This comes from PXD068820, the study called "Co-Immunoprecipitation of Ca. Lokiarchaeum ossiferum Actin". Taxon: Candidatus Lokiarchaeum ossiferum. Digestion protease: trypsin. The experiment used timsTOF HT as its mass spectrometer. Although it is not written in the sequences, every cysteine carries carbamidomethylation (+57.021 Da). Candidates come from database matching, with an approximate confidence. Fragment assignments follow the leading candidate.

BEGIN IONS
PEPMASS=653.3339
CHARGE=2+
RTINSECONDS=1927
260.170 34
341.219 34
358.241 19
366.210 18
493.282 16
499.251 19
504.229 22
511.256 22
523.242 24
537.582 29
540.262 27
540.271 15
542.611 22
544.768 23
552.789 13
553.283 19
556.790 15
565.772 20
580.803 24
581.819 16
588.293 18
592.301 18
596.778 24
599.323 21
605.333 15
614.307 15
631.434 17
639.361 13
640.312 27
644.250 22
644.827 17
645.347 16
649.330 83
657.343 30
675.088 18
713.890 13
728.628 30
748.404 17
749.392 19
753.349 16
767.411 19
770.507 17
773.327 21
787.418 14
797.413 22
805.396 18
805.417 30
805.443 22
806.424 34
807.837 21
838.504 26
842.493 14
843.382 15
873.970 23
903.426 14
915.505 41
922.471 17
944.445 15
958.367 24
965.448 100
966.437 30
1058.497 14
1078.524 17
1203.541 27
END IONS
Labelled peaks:
b3: 341.219
b5-H2O: 540.262
y6: 592.301
b6-NH3: 640.312
parent-NH3++: 644.827
y7: 649.330
b6: 657.343
y8: 748.404
y9-H2O: 787.418
b8-H2O: 797.413
y9: 805.417
y10: 965.448
y11: 1078.524
Ranked matches:
- INICGVGTTGSAR, 99%
Elemental formula: C52H92N18O19S; Calculated mass: 1304.6507 Da; Share of listed intensity explained: 30%; Bond coverage: 6 of 12; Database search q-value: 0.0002; Neutral mass: 1304.653 Da; Order not shown by the fragments: I1-N2, T8-R13